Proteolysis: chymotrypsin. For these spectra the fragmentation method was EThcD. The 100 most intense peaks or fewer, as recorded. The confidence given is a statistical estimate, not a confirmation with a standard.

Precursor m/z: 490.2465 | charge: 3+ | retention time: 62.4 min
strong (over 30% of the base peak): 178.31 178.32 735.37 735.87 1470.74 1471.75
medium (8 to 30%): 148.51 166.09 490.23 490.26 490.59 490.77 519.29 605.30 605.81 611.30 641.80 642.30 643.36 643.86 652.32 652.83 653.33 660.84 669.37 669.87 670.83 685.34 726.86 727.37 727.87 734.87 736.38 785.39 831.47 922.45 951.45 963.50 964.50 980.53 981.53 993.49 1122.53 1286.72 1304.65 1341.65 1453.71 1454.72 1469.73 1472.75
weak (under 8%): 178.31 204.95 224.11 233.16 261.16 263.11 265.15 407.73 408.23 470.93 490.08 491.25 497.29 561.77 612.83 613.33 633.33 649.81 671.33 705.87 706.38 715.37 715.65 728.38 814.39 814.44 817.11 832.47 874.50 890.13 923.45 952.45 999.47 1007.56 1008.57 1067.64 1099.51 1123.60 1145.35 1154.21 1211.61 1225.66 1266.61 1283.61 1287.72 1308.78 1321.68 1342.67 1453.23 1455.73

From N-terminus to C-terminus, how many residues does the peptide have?
A total of 13 residues.

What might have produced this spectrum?
GISPFHEHAEVVF [almost certain]

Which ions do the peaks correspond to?
y(1) 166.09 | y(2) 265.15 | c(5) 519.29 | c(10)++ 561.77 | c(11)++ 611.30 | z(11)++ 641.80 | z(11)++ isotope 642.30 | y(11)++ 649.81 | b(12)++ 652.32 | b(12)++ isotope 652.83 | b(12)++ 2nd isotope 653.33 | c(12)++ 660.84 | z(6) 685.34 | parent++ 734.87 | c(7) 785.39 | z(7) 814.39 | c(8) 922.45 | c(8) isotope 923.45 | z(8) 951.45 | z(8)+H 952.45 | c(9) 993.49 | z(9)+H 1099.51 | c(10) 1122.53 | z(11)+H 1283.61

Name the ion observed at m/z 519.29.
The identity of the m/z 519.29 peak is c(5): the first 5 residues (GISPF), charge 1+.